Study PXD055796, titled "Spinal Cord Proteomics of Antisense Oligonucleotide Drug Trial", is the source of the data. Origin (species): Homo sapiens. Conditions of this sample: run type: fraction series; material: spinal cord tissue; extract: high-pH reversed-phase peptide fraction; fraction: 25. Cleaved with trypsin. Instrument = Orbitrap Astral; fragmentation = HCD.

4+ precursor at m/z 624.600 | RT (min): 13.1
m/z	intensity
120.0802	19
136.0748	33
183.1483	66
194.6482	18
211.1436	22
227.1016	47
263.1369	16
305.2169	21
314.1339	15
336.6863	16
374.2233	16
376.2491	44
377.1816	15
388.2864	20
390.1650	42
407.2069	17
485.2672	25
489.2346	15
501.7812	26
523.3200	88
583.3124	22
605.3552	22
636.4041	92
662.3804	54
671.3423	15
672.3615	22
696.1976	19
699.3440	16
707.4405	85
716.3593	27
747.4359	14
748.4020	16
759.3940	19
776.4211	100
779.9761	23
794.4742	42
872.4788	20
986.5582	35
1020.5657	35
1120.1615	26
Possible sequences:
* (tmtpro)-AFLASPEYVNLPINGN(-nh3)GK(tmtpro), probability 0.70
Labelled peaks:
120.0802	19	imm(F)
136.0748	33	imm(Y)
183.1483	66	internal LP-28
194.6482	18	unassigned
211.1436	22	internal LP
227.1016	47	internal PE
263.1369	16	internal YV
305.2169	21	whole tag
314.1339	15	internal SPE
336.6863	16	unassigned
374.2233	16	unassigned
376.2491	44	b(1)
377.1816	15	internal YVN
388.2864	20	unassigned
390.1650	42	internal PEY
407.2069	17	unassigned
485.2672	25	y(7)-17(2+)
489.2346	15	internal PEYV
501.7812	26	unassigned
523.3200	88	b(2)
583.3124	22	unassigned
605.3552	22	y(3)
636.4041	92	b(3)
662.3804	54	y(4)
671.3423	15	unassigned
672.3615	22	unassigned
696.1976	19	unassigned
699.3440	16	unassigned
707.4405	85	b(4)
716.3593	27	internal PEYVNL
747.4359	14	unassigned
748.4020	16	unassigned
759.3940	19	y(5)-17
776.4211	100	y(5)
779.9761	23	unassigned
794.4742	42	b(5)
872.4788	20	y(6)-17
986.5582	35	y(7)
1020.5657	35	b(7)
1120.1615	26	unassigned